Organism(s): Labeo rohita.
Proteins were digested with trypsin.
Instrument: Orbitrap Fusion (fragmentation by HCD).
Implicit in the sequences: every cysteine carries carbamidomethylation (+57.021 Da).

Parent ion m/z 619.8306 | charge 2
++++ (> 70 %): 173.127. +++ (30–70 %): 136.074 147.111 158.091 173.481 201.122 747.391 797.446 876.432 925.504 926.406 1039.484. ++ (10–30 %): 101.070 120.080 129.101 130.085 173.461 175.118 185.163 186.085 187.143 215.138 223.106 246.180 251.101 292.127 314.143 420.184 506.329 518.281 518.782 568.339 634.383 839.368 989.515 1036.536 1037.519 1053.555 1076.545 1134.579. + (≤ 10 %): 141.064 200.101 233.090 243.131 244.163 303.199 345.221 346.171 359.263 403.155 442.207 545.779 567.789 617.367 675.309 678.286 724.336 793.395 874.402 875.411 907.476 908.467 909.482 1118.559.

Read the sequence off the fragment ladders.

The 2+ precursor ion, m/z 619.8306, has neutral mass 1237.647 Da.

y ions, from the C-terminus, starting at water plus a proton (19.018):
y1 147.111: +128.093 = K
y2 246.180: +99.069 = V
y3 359.263: +113.083 = L/I
y4 506.329: +147.066 = F
y5 634.383: +128.054 = Q
y6 797.446: +163.063 = Y
y7 925.504: +128.058 = Q
y8 1053.555: +128.051 = Q
Remaining mass between the last y ion and MH+: 185.10 = a gap consistent with A + N, or G + K, or G + Q

Series: b; read from: N-terminus; start: a proton (1.007):
b2 186.085: +185.078 = a gap consistent with A + N, or G + Q
b3 314.143: +128.058 = Q
b4 442.207: +128.064 = Q

So far the sequence reads <gap 185.078>QQYQFLVK, with masses in place of the unread parts. Leu and Ile weigh the same, so both are written L.

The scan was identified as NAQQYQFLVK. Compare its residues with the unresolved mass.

The gap of 185.078 is NA, calculated 185.080.
Its calculated mass is 1237.646 Da, and the precursor gives 1237.647.

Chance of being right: 0.99
Assignments:
y1	147.11
y2	246.18
y3	359.26
y4	506.33
y5	634.38
y6	797.45
y7	925.50
y8	1053.56
b2	186.09
b3	314.14
b4	442.21
y1-H2O	129.10
y1-NH3	130.09
y5-NH3	617.37
y7-NH3	908.47
y8-NH3	1036.54
a2	158.09
int(QQY)	420.18
immonium Q	101.07
immonium F	120.08
immonium Y	136.07
Likely interfering peptide: YSLEESSVGLR, 2+, precursor 620.31. Ions: y1 175.12, b2 251.10, y3 345.22, y7 747.39, y8 876.43, y9 989.52, y10 1076.55